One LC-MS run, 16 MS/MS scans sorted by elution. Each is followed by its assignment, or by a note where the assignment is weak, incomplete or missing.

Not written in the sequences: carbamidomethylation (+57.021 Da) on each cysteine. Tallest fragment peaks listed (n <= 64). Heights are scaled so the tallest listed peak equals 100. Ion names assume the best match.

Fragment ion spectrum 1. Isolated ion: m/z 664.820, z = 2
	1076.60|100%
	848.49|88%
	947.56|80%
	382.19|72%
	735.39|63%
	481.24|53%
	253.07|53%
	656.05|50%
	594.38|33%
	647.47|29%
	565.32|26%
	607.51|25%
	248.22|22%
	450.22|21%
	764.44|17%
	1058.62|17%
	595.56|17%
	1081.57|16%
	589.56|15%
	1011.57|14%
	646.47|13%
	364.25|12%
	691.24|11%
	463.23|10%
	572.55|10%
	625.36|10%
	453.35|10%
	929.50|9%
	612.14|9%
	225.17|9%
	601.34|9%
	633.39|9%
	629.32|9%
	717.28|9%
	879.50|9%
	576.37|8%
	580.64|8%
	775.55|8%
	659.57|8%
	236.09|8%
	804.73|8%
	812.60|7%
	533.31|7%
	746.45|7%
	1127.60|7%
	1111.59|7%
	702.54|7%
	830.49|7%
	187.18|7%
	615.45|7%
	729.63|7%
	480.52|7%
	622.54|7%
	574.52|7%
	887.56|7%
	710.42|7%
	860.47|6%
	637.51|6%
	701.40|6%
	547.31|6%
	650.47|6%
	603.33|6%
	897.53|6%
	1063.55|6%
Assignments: y(10) (1076.60); y(8) (848.49); y(9) (947.56); b(3) (382.19); y(7) (735.39); b(4) (481.24); b(2) (253.07); precursor-H2O²⁺ (656.05); b(5) (594.38); y(5) (565.32); y(11)²⁺ (607.51); y(2) (248.22); y(4) (450.22); b(7) (764.44); y(10)-H2O (1058.62); b(5)+i (595.56); b(10) (1081.57); b(3)-H2O (364.25); b(4)-H2O (463.23); a(4) (453.35); y(9)-H2O (929.50); a(2) (225.17); b(8) (879.50); b(5)-H2O (576.37); b(2)-NH3 (236.09); b(7)-H2O (746.45); y(8)-H2O (830.49); y(5)-H2O (547.31); b(10)-H2O (1063.55)
Proposed sequence: DHEVIAVDSDTK
Confidence: 99%
Theoretical neutral mass: 1327.6256 Da | Intensity explained: 74%

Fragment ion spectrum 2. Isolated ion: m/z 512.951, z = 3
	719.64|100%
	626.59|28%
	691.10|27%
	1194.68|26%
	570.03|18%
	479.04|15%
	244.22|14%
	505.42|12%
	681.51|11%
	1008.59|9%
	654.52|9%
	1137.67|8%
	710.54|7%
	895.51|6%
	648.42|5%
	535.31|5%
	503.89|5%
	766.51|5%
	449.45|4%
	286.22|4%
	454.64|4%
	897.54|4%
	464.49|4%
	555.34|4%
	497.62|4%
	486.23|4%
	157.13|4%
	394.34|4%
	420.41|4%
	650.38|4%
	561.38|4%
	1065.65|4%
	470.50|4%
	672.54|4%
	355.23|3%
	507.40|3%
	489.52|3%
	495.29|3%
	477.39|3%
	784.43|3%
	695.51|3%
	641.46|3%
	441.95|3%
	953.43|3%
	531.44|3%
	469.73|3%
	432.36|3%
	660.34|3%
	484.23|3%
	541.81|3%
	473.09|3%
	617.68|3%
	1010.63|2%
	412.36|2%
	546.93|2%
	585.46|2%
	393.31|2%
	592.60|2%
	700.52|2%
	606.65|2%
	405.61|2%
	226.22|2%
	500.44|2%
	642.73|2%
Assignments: y(13)²⁺ (719.64); y(11)²⁺ (626.59); y(12)²⁺ (691.10); y(10)²⁺ (570.03); y(2) (244.22); y(9)²⁺ (505.42); y(6) (654.52); b(3) (286.22); y(4) (486.23); b(2) (157.13); y(2)-H2O (226.22)
Proposed sequence: VGELEAQRPALEPK
Confidence: 99%
Theoretical neutral mass: 1535.8308 Da | Intensity explained: 49%

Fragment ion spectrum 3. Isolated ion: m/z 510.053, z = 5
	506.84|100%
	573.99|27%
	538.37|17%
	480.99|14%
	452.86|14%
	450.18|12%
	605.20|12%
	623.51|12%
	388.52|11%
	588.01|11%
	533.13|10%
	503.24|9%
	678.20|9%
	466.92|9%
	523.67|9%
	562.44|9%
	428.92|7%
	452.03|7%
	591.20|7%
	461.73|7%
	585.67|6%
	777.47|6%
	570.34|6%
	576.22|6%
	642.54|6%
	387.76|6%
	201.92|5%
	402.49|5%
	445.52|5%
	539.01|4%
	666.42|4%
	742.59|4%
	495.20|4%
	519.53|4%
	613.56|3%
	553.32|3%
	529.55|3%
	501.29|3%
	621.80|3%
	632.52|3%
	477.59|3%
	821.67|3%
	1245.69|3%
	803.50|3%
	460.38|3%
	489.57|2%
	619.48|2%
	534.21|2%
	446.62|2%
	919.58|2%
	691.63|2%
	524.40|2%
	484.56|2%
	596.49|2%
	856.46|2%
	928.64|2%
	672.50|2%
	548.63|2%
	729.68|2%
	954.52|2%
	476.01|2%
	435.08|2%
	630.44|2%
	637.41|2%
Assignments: precursor-H2O⁵⁺ (506.84); y(11)²⁺ (573.99); y(10)²⁺ (538.37); y(9)²⁺ (480.99); b(11)-H2O²⁺ (623.51); b(10)-H2O²⁺ (588.01); y(15)³⁺ (533.13); y(13)²⁺ (678.20); b(8)-H2O²⁺ (466.92); y(12)²⁺ (642.54); y(7)²⁺ (387.76); b(6)-H2O (666.42); y(14)²⁺ (742.59); b(11)²⁺ (632.52); b(7)-H2O (803.50)
Proposed sequence: EGDLRLHELEAHADADTAAEARR
Confidence: 99%
Theoretical neutral mass: 2545.2269 Da | Intensity explained: 51%

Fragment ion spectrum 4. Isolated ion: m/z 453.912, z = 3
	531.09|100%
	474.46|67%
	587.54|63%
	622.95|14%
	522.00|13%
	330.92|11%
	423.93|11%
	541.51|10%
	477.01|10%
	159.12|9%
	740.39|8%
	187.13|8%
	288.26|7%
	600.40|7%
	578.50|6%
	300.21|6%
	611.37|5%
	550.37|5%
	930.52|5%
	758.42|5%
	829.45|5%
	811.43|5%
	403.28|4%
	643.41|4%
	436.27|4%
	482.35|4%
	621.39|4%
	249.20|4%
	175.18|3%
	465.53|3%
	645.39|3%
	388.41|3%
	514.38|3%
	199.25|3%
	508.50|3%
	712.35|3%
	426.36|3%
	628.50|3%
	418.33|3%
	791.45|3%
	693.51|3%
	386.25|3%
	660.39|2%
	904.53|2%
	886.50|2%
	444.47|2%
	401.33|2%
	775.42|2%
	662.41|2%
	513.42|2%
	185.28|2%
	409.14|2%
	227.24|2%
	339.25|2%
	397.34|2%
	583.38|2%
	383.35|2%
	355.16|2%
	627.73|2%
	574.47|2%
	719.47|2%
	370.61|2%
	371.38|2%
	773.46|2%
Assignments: y(9)²⁺ (531.09); y(8)²⁺ (474.46); y(10)²⁺ (587.54); y(11)²⁺ (622.95); y(9)-H2O²⁺ (522.00); y(5)²⁺ (330.92); y(7)²⁺ (423.93); a(2) (159.12); b(2) (187.13); b(3) (300.21); y(8)-NH3 (930.52); y(6)-NH3 (758.42); b(8) (829.45); b(8)-H2O (811.43); y(5)-NH3 (643.41); y(1) (175.18); y(6)²⁺ (388.41); y(3) (418.33); y(5) (660.39); y(6) (775.42); y(4)-H2O (513.42)
Proposed sequence: DALLTADELSRR
Confidence: 99%
Theoretical neutral mass: 1358.7154 Da | Intensity explained: 70%

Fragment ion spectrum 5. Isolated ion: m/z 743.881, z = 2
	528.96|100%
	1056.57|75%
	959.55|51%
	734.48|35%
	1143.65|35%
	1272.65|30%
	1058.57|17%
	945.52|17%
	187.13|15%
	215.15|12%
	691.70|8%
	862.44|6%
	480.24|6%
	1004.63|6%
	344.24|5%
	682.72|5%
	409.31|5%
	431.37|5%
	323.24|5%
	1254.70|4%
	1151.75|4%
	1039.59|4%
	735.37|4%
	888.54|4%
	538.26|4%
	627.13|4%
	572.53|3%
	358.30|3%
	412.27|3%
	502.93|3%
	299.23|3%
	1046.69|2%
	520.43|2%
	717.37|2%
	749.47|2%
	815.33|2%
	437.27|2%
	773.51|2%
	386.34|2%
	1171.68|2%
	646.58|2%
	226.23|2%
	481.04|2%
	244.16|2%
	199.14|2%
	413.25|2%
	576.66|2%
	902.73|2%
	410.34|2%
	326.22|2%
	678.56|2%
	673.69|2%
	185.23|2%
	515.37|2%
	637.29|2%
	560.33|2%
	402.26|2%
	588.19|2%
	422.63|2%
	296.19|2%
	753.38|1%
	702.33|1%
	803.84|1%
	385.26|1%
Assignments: y(9)²⁺ (528.96); y(9) (1056.57); y(8) (959.55); y(6) (734.48); y(10) (1143.65); y(11) (1272.65); a(2) (187.13); b(2) (215.15); y(7) (862.44); y(8)²⁺ (480.24); b(3) (344.24); y(3) (409.31); b(4) (431.37); y(11)-H2O (1254.70); y(9)-NH3 (1039.59); y(4) (538.26); y(10)²⁺ (572.53); y(6)-NH3 (717.37); y(3)+i (410.34); b(3)-H2O (326.22)
Proposed sequence: TLESPPQPVESFR
Confidence: 99%
Theoretical neutral mass: 1485.7464 Da | Intensity explained: 74%

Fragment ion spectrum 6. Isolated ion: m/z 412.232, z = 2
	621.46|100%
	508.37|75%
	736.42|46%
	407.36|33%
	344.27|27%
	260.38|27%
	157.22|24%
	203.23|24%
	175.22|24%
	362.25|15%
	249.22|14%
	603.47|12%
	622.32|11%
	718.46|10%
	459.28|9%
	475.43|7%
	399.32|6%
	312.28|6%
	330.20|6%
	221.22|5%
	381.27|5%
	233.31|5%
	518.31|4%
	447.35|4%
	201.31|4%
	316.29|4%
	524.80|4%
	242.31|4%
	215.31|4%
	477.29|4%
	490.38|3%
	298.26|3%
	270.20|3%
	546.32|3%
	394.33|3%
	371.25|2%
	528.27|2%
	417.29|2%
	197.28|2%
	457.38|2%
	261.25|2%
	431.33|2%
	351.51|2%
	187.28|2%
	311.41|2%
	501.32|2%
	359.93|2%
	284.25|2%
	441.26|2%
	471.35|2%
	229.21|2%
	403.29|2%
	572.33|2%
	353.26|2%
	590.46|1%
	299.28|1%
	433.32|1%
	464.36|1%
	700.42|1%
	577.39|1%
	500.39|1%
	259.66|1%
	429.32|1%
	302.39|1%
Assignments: y(5) (621.46); y(4) (508.37); y(6) (736.42); y(3) (407.36); y(2) (260.38); b(2) (203.23); a(2) (175.22); y(5)-H2O (603.47); y(5)+i (622.32); y(6)-H2O (718.46); b(4)-H2O (399.32); b(3) (316.29); y(2)-H2O (242.31); y(4)-H2O (490.38); b(3)-H2O (298.26); b(5)-H2O (546.32); b(4) (417.29)
Proposed sequence: SDLTFLK
Confidence: 99%
Theoretical neutral mass: 822.4487 Da | Intensity explained: 66%

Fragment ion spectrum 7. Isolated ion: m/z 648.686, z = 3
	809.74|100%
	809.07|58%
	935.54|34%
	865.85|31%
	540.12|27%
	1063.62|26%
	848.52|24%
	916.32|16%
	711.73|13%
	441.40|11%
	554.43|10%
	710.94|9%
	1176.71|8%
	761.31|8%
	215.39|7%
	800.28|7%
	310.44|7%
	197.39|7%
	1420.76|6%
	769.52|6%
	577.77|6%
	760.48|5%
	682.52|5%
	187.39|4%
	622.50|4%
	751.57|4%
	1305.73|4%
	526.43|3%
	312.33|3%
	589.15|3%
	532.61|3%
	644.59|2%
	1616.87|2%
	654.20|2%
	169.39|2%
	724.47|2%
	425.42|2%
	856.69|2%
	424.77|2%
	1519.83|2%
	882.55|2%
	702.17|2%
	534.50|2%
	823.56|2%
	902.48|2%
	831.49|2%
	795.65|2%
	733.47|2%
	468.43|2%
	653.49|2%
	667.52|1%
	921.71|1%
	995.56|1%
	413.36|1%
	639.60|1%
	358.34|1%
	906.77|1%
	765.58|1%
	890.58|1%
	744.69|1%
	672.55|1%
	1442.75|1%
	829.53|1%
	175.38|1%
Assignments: y(14)²⁺ (809.07); y(8) (935.54); y(15)²⁺ (865.85); y(9) (1063.62); y(7) (848.52); y(16)²⁺ (916.32); b(8)²⁺ (441.40); y(12)²⁺ (710.94); y(10) (1176.71); b(2) (215.39); b(3)-H2O (310.44); y(12) (1420.76); y(13)²⁺ (760.48); y(5) (622.50); y(11) (1305.73); y(9)²⁺ (532.61); y(11)-H2O²⁺ (644.59); y(14) (1616.87); b(4) (425.42); y(15)-H2O²⁺ (856.69); y(7)²⁺ (424.77); y(13) (1519.83)
Proposed sequence: ITIPVDEIKSPESNFVR
Confidence: 99%
Theoretical neutral mass: 1943.0364 Da | Intensity explained: 52%

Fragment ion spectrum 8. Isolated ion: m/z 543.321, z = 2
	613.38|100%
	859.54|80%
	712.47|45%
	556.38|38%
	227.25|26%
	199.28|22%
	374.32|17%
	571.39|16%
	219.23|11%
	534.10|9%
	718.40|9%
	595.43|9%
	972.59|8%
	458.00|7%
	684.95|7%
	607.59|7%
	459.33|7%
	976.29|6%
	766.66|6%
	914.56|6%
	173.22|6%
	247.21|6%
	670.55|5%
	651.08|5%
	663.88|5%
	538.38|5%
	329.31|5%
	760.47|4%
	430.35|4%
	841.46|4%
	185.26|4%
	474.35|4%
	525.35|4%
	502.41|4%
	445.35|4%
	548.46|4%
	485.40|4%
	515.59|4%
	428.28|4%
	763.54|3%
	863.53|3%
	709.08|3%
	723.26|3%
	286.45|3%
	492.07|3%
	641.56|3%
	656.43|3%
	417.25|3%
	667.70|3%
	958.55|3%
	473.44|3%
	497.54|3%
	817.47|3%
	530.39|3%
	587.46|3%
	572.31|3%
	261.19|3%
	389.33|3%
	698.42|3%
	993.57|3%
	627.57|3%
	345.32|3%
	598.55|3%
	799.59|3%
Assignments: y(7) (613.38); y(9) (859.54); y(8) (712.47); y(6) (556.38); b(2) (227.25); a(2) (199.28); b(3) (374.32); precursor-H2O²⁺ (534.10); y(7)-H2O (595.43); y(10) (972.59); y(5) (459.33); y(6)-H2O (538.38); y(9)²⁺ (430.35); y(9)-H2O (841.46); a(5) (502.41); a(4) (445.35); b(8)-H2O (763.54); b(4) (473.44); b(5) (530.39); b(6) (627.57); y(4)-NH3 (345.32)
Proposed sequence: LLFVGPPGTGK
Confidence: 70%
Close rivals: ILFVGPPGTGK (30%)
Leucine and isoleucine cannot be told apart here.

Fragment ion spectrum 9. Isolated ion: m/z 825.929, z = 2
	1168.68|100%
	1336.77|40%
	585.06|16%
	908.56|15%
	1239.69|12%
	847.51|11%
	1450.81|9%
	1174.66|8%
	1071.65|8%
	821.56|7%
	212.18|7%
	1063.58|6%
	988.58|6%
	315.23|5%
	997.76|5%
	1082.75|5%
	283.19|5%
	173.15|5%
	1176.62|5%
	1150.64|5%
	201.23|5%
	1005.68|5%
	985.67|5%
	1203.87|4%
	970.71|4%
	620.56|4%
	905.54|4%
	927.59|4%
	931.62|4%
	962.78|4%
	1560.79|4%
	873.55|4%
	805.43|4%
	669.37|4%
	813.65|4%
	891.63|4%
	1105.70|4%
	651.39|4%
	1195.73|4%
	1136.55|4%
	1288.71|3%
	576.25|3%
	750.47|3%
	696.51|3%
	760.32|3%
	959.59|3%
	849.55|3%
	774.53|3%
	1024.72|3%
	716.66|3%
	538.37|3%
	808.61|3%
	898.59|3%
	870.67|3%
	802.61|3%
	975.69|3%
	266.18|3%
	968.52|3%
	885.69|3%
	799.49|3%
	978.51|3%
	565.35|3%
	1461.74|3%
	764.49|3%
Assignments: y(10) (1168.68); y(12) (1336.77); y(10)²⁺ (585.06); y(8) (908.56); y(11) (1239.69); y(13) (1450.81); y(9) (1071.65); y(7) (821.56); b(3) (315.23); a(2) (173.15); y(10)-H2O (1150.64); b(2) (201.23); y(11)²⁺ (620.56); y(5) (651.39); y(4) (538.37); y(6) (764.49)
Proposed sequence: TVNPAPYSGLIEFSR
Confidence: 99%
Theoretical neutral mass: 1649.8413 Da | Intensity explained: 55%

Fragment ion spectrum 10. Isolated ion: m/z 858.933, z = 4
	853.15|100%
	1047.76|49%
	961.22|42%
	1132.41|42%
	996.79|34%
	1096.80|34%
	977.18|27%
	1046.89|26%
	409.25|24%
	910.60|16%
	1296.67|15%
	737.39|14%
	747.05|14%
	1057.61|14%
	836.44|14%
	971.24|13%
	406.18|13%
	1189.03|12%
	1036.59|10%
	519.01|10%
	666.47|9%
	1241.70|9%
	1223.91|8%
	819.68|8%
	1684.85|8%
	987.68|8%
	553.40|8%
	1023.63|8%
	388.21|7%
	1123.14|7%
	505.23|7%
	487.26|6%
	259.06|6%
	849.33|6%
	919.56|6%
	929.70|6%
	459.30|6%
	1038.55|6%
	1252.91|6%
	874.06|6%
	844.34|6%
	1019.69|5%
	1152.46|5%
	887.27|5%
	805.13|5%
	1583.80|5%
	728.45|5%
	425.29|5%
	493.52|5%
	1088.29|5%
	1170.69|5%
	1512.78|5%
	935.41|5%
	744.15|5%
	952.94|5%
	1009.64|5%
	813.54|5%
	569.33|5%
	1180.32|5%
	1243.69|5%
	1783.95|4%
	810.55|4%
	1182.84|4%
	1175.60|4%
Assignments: y(15)²⁺ (853.15); y(17)²⁺ (961.22); y(21)²⁺ (1132.41); y(18)²⁺ (996.79); y(20)²⁺ (1096.80); y(29)³⁺ (977.18); y(19)²⁺ (1046.89); y(3) (409.25); y(16)²⁺ (910.60); y(13)²⁺ (747.05); b(11) (1057.61); b(3) (406.18); y(22)²⁺ (1189.03); y(9) (1036.59); y(9)²⁺ (519.01); b(13) (1241.70); y(23)²⁺ (1223.91); y(18)-H2O²⁺ (987.68); b(3)-H2O (388.21); y(21)-H2O²⁺ (1123.14); b(4) (505.23); b(4)-H2O (487.26); b(2) (259.06); y(8)-H2O (919.56); y(24)²⁺ (1252.91); b(12) (1170.69); y(24)-H2O²⁺ (1243.69)
Proposed sequence: EEFVPAAGQGAIAVTATDPDVIEDVRSAVDHPR
Confidence: 99%
Theoretical neutral mass: 3431.6957 Da | Intensity explained: 64%

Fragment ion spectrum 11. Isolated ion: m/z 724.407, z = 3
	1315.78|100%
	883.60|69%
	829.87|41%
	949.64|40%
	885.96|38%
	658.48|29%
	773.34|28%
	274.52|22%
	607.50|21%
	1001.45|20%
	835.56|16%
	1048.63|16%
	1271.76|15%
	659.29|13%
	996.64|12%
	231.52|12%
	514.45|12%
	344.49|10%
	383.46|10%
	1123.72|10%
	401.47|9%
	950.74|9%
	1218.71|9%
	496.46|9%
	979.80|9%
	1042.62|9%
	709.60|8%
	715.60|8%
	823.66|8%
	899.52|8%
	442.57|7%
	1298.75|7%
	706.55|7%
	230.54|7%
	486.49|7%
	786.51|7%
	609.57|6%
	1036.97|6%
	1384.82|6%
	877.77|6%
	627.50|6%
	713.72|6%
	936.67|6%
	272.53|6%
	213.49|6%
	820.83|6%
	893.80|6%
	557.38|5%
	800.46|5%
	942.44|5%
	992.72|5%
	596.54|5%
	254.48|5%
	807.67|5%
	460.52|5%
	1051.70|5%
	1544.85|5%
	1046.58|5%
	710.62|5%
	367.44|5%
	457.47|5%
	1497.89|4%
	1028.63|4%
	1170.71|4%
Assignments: y(12) (1315.78); y(15)²⁺ (829.87); y(8) (949.64); y(16)²⁺ (885.96); y(12)²⁺ (658.48); y(14)²⁺ (773.34); y(2) (274.52); y(5) (607.50); y(18)²⁺ (1001.45); y(7) (835.56); y(9) (1048.63); b(5) (514.45); b(4)-H2O (383.46); b(11) (1123.72); b(4) (401.47); y(11) (1218.71); b(5)-H2O (496.46); a(5) (486.49); b(6)-H2O (609.57); b(6) (627.50); y(13)-H2O²⁺ (713.72); b(9)-NH3 (936.67); y(4) (460.52); y(14) (1544.85)
Proposed sequence: GITELITKPGLVNLDFADVR
Confidence: 99%
Theoretical neutral mass: 2170.1998 Da | Intensity explained: 58%

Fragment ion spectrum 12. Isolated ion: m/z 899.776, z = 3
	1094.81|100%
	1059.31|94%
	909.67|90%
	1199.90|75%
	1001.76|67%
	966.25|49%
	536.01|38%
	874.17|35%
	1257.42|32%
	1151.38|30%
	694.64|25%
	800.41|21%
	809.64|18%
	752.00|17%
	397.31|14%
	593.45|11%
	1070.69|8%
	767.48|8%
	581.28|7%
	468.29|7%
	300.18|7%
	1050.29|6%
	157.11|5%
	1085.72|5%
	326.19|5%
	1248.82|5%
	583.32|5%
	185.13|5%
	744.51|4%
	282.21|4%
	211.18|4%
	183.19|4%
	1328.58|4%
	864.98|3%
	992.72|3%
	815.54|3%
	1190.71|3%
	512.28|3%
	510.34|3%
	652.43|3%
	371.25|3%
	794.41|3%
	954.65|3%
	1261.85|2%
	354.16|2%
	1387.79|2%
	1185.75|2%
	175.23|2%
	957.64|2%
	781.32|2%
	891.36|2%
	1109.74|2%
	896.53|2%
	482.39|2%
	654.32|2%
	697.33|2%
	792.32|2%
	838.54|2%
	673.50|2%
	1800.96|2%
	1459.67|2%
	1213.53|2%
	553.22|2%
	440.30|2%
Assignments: y(21)²⁺ (1094.81); y(20)²⁺ (1059.31); y(17)²⁺ (909.67); y(23)²⁺ (1199.90); y(19)²⁺ (1001.76); y(18)²⁺ (966.25); y(10)²⁺ (536.01); y(16)²⁺ (874.17); y(24)²⁺ (1257.42); y(22)²⁺ (1151.38); y(13)²⁺ (694.64); y(23)³⁺ or y(15)-H2O²⁺ (800.41); y(15)²⁺ (809.64); y(14)²⁺ (752.00); b(4) (397.31); y(11)²⁺ (593.45); y(10) (1070.69); b(8) (767.48); b(6) (581.28); b(3) (300.18); y(20)-H2O²⁺ (1050.29); y(21)-H2O²⁺ (1085.72); y(16)³⁺ (583.32); b(2) (185.13); y(7) (744.51); b(3)-H2O (282.21); y(16)-H2O²⁺ (864.98); y(19)-H2O²⁺ (992.72); y(8) (815.54); y(23)-H2O²⁺ (1190.71); b(5) (510.34); y(9)-NH3 (954.65); y(13) (1387.79); y(11) (1185.75); y(1) (175.23); y(6) (673.50)
Proposed sequence: AIDPLADALAEDDSDDVRAAAGWALR
Confidence: 99%
Theoretical neutral mass: 2696.3042 Da | Intensity explained: 91%

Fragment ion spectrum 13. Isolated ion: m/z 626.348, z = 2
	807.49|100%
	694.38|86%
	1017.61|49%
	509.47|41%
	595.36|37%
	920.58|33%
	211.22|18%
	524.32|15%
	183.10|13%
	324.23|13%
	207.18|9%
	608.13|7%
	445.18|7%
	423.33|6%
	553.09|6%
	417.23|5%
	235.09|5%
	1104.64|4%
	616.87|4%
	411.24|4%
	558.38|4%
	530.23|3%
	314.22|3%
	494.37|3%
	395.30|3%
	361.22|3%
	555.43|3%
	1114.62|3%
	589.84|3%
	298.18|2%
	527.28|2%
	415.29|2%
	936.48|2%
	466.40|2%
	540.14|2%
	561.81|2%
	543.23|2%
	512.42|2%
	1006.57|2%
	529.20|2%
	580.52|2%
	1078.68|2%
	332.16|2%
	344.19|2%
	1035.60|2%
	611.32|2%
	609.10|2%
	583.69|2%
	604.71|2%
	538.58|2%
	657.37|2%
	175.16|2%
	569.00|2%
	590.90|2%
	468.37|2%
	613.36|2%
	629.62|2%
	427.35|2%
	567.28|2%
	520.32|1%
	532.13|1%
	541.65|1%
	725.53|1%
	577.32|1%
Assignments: y(6) (807.49); y(5) (694.38); y(8) (1017.61); y(8)²⁺ (509.47); y(4) (595.36); y(7) (920.58); y(3) (524.32); a(2) (207.18); b(4) (445.18); a(4) (417.23); b(2) (235.09); y(9) (1104.64); b(5) (558.38); b(3)-H2O (314.22); y(2) (361.22); y(1) (175.16)
Proposed sequence: FSPLIVAYWR
Confidence: 99%
Theoretical neutral mass: 1250.6812 Da | Intensity explained: 73%

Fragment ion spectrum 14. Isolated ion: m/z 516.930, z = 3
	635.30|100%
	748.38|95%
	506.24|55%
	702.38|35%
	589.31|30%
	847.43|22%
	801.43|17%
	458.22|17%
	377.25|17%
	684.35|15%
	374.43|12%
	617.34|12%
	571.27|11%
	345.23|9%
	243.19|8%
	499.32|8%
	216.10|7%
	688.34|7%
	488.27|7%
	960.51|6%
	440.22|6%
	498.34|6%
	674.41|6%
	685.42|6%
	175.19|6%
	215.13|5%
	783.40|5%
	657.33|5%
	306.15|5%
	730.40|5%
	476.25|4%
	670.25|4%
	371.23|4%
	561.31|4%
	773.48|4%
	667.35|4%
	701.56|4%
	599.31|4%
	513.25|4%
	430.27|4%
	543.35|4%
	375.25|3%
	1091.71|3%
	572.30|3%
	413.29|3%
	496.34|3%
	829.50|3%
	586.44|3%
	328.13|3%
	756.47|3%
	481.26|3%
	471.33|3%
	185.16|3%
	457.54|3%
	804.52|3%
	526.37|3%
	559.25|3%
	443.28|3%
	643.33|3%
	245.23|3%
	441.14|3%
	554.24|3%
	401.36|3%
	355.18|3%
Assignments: y(5) (635.30); y(6) (748.38); y(4) (506.24); b(6) (702.38); b(5) (589.31); y(7) (847.43); b(7) (801.43); b(4) (458.22); y(3) (377.25); b(6)-H2O (684.35); y(6)²⁺ (374.43); y(5)-H2O (617.34); b(5)-H2O (571.27); b(3) (345.23); b(2) (216.10); y(4)-H2O (488.27); y(8) (960.51); b(4)-H2O (440.22); b(6)-H2O+i (685.42); y(1) (175.19); b(7)-H2O (783.40); y(2) (306.15); y(6)-H2O (730.40); a(5) (561.31); y(11)²⁺ (667.35); a(4) (430.27); y(9) (1091.71); b(3)-NH3 (328.13); b(7)²⁺ (401.36)
Proposed sequence: SQEIMLVLEEAMR
Confidence: 99%
Theoretical neutral mass: 1547.7688 Da | Intensity explained: 79%

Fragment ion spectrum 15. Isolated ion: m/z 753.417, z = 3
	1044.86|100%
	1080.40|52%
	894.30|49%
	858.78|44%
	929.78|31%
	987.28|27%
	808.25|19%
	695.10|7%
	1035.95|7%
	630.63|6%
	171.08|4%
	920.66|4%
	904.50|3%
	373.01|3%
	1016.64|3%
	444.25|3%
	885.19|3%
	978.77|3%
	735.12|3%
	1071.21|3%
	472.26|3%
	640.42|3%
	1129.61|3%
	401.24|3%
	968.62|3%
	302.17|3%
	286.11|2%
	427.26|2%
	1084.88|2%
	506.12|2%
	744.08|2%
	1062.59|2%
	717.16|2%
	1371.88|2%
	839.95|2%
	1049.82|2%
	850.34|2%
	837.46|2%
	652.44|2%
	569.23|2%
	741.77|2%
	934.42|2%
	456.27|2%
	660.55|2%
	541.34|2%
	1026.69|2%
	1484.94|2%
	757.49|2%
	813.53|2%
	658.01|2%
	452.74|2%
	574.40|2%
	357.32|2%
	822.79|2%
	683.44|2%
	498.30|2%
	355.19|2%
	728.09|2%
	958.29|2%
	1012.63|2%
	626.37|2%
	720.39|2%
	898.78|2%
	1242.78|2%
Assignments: y(18)²⁺ (1044.86); y(19)²⁺ (1080.40); y(15)²⁺ (894.30); y(14)²⁺ (858.78); y(16)²⁺ (929.78); y(17)²⁺ (987.28); y(13)²⁺ (808.25); y(11)²⁺ (695.10); y(10)²⁺ (630.63); b(2) (171.08); y(16)-H2O²⁺ (920.66); y(7) (904.50); y(8)-NH3 (1016.64); a(5) (444.25); y(15)-H2O²⁺ (885.19); y(19)-H2O²⁺ (1071.21); b(5) (472.26); y(9)-NH3 (1129.61); b(4) (401.24); b(3) (286.11); y(4) (506.12)
Proposed sequence: VADDAATLLELLELREAIFR
Confidence: 99%
Theoretical neutral mass: 2257.2318 Da | Intensity explained: 81%

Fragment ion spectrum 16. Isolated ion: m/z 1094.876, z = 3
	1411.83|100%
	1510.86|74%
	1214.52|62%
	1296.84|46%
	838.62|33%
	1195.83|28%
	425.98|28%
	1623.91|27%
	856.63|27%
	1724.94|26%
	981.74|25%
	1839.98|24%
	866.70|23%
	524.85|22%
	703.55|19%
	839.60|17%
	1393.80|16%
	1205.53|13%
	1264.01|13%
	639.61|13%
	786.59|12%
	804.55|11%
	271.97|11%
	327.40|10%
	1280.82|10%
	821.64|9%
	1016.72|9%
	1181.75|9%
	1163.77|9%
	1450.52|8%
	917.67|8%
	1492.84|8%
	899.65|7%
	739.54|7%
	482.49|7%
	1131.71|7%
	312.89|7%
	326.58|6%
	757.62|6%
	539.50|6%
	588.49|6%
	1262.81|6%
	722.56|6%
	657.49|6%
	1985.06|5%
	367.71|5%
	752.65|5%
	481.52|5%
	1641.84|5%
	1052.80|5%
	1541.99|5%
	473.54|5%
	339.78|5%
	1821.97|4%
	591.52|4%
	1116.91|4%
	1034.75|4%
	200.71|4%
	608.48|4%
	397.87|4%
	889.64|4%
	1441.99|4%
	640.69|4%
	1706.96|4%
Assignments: y(12) (1411.83); y(13) (1510.86); y(21)²⁺ (1214.52); y(11) (1296.84); b(9)-H2O (838.62); y(10) (1195.83); y(14) (1623.91); b(9) (856.63); y(15) (1724.94); y(8) (981.74); y(16) (1839.98); y(7) (866.70); y(12)-H2O (1393.80); y(21)-H2O²⁺ (1205.53); y(22)²⁺ (1264.01); y(5) (639.61); b(13) (1280.82); b(16)-H2O²⁺ (821.64); b(12) (1181.75); b(12)-H2O (1163.77); y(26)²⁺ (1450.52); y(13)-H2O (1492.84); b(8)-H2O (739.54); b(8) (757.62); b(6)-NH3 (539.50); b(13)-H2O (1262.81); y(17)-H2O (1985.06); y(6) (752.65); b(5)-H2O (481.52); b(11) (1052.80); y(16)-H2O (1821.97); b(11)-H2O (1034.75); y(5)+i (640.69); y(15)-H2O (1706.96)
Proposed sequence: QAALDGSNVPVEVYDTLVDTVDDNLDVLHR
Confidence: 99%
Theoretical neutral mass: 3281.6052 Da | Intensity explained: 73%

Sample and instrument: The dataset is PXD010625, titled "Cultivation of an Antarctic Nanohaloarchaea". Cell pellet bead-beaten in RIPA buffer; proteins separated on 3-8% Tris-acetate gel, silver-stained, sliced by size range, reduced, alkylated, trypsin-digested in gel; nanoLC-MS/MS on Orbitrap Fusion Lumos. Recorded for this sample: run type: fraction series; organism: Candidatus Nanohaloarchaeum antarcticus with Halorubrum lacusprofundi (enrichment co-culture); material: cells (whole cell protein extract); extract: SDS-PAGE gel slice, in-gel trypsin digest; fraction: gel slice 52-95 kDa. Proteolysis: trypsin. Mass spectrometer used: Orbitrap Fusion Lumos. Fragments were measured at unit resolution, so match them within 0.5 m/z.